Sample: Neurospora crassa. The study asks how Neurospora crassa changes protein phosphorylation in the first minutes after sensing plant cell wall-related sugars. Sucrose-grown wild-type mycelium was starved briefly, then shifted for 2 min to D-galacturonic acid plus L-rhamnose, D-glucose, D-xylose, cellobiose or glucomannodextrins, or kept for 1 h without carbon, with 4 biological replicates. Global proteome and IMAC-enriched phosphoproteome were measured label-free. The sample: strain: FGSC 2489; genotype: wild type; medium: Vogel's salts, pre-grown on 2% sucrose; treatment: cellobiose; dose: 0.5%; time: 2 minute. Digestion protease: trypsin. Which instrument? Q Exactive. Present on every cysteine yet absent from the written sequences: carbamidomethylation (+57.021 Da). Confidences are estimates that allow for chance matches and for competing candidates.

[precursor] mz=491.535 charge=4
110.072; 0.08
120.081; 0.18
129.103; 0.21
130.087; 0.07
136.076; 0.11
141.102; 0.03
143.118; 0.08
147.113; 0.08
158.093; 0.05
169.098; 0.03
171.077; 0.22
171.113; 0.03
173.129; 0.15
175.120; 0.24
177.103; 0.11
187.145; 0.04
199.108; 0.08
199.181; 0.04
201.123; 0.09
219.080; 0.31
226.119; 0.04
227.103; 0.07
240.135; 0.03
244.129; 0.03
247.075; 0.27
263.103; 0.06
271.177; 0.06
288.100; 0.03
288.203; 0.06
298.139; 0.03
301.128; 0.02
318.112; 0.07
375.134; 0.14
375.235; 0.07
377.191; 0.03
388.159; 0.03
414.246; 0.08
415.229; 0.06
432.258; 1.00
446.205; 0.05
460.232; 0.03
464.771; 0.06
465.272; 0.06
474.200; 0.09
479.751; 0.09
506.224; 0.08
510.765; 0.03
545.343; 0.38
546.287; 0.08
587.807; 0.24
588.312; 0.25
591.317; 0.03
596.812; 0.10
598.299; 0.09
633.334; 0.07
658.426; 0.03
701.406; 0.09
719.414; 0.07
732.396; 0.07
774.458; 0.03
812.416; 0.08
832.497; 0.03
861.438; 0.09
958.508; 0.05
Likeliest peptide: DMAGVLKPHAATLLIGSIR
Confidence: 0.99
Alternatives: none in contention
Molecular formula: C87H151N25O24S; Theoretical neutral mass: 1962.1085 Da; Explained intensity: 63%; Backbone bonds with an ion: 13 of 18; Protein: Pyruvate carboxylase (suc, Q7SHV6); Location: 753-771; Species: Neurospora crassa; Neutral mass: 1962.111 Da
Matched peaks:
y4+ 432.258
y5+ 545.343
a2+ 219.080
b2+ 247.075
b12-H2O++ 13C 588.312
y1+ 175.120
b12-H2O++ 587.807
int SI-CO 173.129
b4+ 375.134
b12++ 596.812
b5+ 474.200
int SI 201.123
b11++ 546.287
y4-H2O+ 414.246
int IG-CO 143.118
H immonium 110.072
y3+ 375.235
b3+ 318.112
y2+ 288.203
y2-NH3+ 271.177
y4-NH3+ 415.229
y1-NH3+ 158.093
a5+ 446.205
int AAT-H2O 226.119
int PHAA 377.191
int AAT 244.129
int IG 171.113
b10++ 510.765
y6+ 658.426